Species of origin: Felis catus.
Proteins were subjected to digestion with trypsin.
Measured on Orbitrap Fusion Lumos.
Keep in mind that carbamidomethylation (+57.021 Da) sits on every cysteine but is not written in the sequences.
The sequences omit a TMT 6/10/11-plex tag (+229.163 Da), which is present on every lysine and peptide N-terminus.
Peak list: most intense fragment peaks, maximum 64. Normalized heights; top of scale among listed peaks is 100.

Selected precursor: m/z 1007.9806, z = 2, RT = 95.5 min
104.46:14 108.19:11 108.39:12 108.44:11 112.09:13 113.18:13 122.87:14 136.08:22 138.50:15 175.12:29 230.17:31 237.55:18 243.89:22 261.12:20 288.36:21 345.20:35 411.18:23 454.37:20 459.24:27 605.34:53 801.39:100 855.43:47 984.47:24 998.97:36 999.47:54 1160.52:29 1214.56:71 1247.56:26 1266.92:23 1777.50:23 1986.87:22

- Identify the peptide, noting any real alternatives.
  DNGGLDTEESYPYLGR
Match probability: 0.99

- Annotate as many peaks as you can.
  Imm-R-NH3 (112.09) | Imm-Y (136.08) | y1 (175.12) | whole tag (230.17) | internal-YP (261.12) | b1 (345.20) | b2 (459.24) | y5 (605.34) | b6 (801.39) | y7 (855.43) | y8 (984.47) | p-H2O 2+ (998.97) | p-NH3 2+ (999.47) | b9 (1160.52) | y10 (1214.56) | b10 (1247.56)

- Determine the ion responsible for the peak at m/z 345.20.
  m/z 345.20 = b1; the first residue (D), charge 1+.

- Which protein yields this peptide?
  Cathepsin L1 (LOC101086605, A0ABI7WP54), residues 192 to 207.

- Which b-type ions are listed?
  b1, b2, b6, b9 and b10.